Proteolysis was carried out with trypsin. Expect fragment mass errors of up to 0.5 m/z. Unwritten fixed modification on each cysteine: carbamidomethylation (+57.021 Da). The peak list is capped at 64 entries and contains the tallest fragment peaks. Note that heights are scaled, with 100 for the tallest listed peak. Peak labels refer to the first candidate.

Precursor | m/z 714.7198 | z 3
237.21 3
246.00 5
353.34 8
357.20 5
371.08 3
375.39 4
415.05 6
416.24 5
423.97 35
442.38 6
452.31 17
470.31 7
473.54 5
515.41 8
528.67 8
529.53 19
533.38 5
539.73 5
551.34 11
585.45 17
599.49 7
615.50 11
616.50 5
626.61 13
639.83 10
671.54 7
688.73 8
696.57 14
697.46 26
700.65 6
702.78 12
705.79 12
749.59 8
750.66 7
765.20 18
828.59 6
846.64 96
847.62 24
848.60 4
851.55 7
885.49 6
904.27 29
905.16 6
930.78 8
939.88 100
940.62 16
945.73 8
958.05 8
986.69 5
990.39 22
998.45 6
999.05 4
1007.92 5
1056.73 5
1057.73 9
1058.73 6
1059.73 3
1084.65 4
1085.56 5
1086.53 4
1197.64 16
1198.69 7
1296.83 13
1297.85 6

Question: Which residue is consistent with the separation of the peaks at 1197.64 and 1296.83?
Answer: The gap equals 99.19 and corresponds to valine (V), which has a residue mass of 99.07.

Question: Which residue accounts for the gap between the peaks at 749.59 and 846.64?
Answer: The residue matching the gap of 97.05 is proline (P), residue mass 97.05.

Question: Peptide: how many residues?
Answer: The peptide is 19 residues long.

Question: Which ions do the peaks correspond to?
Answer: 749.59 y6; 375.39 y6++; 846.64 y7 +P; 423.97 y7++; 945.73 y8 +V; 473.54 y8++; 551.34 y10++ +GV; 615.50 y11++ +K; 765.20 y14++ +LAD; 904.27 y16++ +DY; 939.88 y17++ +A; 990.39 y18++ +T; 1197.64 b11; 599.49 b11++; 1296.83 b12 +V; 697.46 b13++ +P; 585.45 y5-NH3; 828.59 y7-H2O; 688.73 b13-H2O++; 237.21 a2; 847.62 y7 M+1; 1198.69 b11 M+1; 1297.85 b12 M+1

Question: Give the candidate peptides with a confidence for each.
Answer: YTADYLADKGVVPFLKVDK
Confidence: almost certain

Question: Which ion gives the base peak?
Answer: At m/z 939.88: y17++, corresponding to the last 17 residues (ADYLADKGVVPFLKVDK), charge 2+.

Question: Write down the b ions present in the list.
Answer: b11, b12 and b13.